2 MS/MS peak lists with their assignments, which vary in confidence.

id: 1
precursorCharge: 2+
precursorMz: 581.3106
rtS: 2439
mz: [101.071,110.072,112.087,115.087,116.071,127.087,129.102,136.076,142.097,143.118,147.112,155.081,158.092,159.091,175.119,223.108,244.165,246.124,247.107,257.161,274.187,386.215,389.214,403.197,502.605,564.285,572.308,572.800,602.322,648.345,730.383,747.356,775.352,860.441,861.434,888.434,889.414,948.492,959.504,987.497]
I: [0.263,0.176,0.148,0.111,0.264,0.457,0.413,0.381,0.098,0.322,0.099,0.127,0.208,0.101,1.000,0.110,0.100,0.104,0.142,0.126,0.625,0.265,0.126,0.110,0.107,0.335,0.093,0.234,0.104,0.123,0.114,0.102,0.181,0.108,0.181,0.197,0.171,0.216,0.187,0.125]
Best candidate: [+57.0215]-RSNVC[+57.0215]TLVR [80%] / anything else [20%]
Measured neutral mass: 1160.607 Da
Marked peaks:
mz,ion
175.119,y1
274.187,y2
648.345,y5
948.492,y8
775.352,b6
888.434,b7
987.497,b8
158.092,y1-NH3
257.161,y2-NH3
747.356,a6
860.441,a7
959.504,a8
572.308,precursor-H2O(2+)
572.800,precursor-NH3(2+)
112.087,R-NH3 immonium

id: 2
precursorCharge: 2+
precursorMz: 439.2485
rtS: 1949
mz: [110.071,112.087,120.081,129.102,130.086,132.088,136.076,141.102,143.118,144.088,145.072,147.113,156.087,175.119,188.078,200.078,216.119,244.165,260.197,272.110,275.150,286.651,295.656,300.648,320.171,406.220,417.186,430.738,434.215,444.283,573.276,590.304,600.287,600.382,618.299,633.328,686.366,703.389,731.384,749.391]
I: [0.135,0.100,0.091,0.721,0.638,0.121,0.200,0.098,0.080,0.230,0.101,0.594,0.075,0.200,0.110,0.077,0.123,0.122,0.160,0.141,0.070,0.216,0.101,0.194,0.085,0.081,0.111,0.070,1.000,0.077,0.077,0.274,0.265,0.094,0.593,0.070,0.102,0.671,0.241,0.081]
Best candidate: YRNPSLK [45%] / RYNPSLK [15%] / anything else [40%]
More than one peptide fits the precursor and some of the fragments.
Measured neutral mass: 876.482 Da
Marked peaks (top candidate):
mz,ion
147.113,y1
260.197,y2
444.283,y4
320.171,b2
434.215,b3
618.299,b5
731.384,b6
129.102,y1-H2O
130.086,y1-NH3
417.186,b3-NH3
600.287,b5-H2O
300.648,b5-H2O(2+)
406.220,a3
590.304,a5
703.389,a6
430.738,precursor-NH3(2+)
112.087,R-NH3 immonium
136.076,Y immonium

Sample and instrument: Organisms in this study: Mycobacterium tuberculosis and Homo sapiens. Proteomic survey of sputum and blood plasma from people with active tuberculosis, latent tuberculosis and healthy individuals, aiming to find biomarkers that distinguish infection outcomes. The digesting enzyme was trypsin. Instrument and fragmentation method: Q Exactive, HCD.